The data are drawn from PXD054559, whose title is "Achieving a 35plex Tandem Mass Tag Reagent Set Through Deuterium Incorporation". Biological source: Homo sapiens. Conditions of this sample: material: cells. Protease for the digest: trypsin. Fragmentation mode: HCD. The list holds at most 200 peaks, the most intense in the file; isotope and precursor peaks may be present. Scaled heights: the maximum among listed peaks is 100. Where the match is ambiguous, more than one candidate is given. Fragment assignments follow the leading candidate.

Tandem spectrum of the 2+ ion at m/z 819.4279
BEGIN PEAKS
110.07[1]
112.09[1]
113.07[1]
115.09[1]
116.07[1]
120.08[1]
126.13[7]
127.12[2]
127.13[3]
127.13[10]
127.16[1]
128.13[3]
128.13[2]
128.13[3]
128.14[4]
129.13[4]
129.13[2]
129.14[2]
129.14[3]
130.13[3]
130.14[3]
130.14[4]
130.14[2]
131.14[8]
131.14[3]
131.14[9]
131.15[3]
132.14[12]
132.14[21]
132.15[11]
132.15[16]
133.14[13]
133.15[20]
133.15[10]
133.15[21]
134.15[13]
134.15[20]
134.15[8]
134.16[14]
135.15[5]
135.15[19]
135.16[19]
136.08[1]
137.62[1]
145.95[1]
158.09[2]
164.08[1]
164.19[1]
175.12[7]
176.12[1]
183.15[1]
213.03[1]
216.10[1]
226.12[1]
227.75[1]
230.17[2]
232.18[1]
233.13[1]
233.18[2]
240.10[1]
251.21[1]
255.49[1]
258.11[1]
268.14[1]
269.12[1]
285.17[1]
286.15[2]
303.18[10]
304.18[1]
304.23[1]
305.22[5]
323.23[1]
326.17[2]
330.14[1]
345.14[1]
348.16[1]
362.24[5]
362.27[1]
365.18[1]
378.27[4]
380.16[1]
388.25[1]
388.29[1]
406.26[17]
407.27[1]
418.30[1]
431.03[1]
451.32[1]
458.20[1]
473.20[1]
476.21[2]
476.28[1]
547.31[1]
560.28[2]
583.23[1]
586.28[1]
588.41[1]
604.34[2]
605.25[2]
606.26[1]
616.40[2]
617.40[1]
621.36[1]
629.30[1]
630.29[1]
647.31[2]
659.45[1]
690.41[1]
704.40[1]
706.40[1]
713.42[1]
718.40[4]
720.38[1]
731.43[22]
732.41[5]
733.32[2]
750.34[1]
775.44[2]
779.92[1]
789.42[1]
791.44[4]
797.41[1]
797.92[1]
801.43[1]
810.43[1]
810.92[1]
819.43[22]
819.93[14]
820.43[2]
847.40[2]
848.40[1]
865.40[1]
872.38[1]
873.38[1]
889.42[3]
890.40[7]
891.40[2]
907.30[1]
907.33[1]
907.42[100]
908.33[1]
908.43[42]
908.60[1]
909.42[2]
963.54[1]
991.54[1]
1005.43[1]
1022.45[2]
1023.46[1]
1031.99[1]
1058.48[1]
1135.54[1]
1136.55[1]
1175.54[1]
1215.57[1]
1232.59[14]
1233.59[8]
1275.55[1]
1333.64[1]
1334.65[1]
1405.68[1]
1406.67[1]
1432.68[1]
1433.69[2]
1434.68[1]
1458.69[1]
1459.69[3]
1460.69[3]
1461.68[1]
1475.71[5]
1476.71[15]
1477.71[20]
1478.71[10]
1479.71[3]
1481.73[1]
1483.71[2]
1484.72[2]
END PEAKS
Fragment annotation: y1 +R 175.12, y2 +Q 303.18, y4 +QE 560.28, y5 +S 647.31, y7 +PY 907.42, y8 +D 1022.45, y9 +L 1135.54, y10 +P 1232.59, b1 +[TMTpro]-T 406.26, b3 +PL 616.40, b4 +D 731.43, b6 +PY 991.54, y1-NH3 158.09, y2-H2O 285.17, y2-NH3 286.15, y5-H2O 629.30, y5-NH3 630.29, y7-H2O 889.42, y7-NH3 890.40, y8-NH3 1005.43, y10-NH3 1215.57, b4-H2O 713.42, a1 378.27, a3 588.41, a6 963.54, parent-NH3++ 810.92, parent++ 819.43, int(SQ) 216.10, int(QE-H2O) 240.10, int(QE) 258.11, int(PLD) 326.17, int(PYS-H2O) 330.14, int(SQE) 345.14, int(PYS) 348.16, int(SQEQ) 473.20, int(PYSQ) 476.21, int(PLDPY) 586.28, int(PYSQE) 605.25, int(PYSQEQ) 733.32, immonium R-NH3 112.09, immonium Y 136.08, intact tag 305.22, reporter ion 126.13, reporter ion 127.12, reporter ion 127.13, reporter ion 127.13, reporter ion 128.13, reporter ion 128.13, reporter ion 128.13, reporter ion 128.14, reporter ion 129.13, reporter ion 129.13, reporter ion 129.14, reporter ion 129.14, reporter ion 130.13, reporter ion 130.14, reporter ion 130.14, reporter ion 130.14, reporter ion 131.14, reporter ion 131.14, reporter ion 131.14, reporter ion 131.15, reporter ion 132.14, reporter ion 132.14, reporter ion 132.15, reporter ion 132.15, reporter ion 133.14, reporter ion 133.15, reporter ion 133.15, reporter ion 133.15, reporter ion 134.15, reporter ion 134.15, reporter ion 134.15, reporter ion 134.16, reporter ion 135.15, reporter ion 135.15, reporter ion 135.16, y1 isotope 176.12, y2 isotope 304.18, b1 isotope 407.27, b3 isotope 617.40, parent++ isotope 819.93, parent++ 2nd isotope 820.43, y7-NH3 isotope 891.40, y7 isotope 908.43, y7 2nd isotope 909.42, y8 isotope 1023.46, y9 isotope 1136.55, y10 isotope 1233.59
Proposed sequence: [TMTpro]-TPLDPYSQEQR
Estimated confidence: 0.99
Modified residues: a TMTpro tag on the N-terminus; Monoisotopic mass: 1636.8381 Da; Precursor mass error: +1.9 ppm; Matched intensity: 81%; Backbone bonds with an ion: 8 of 10; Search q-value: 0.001; Protein match: Engulfment and cell motility protein 3 (ELMO3, Q96BJ8)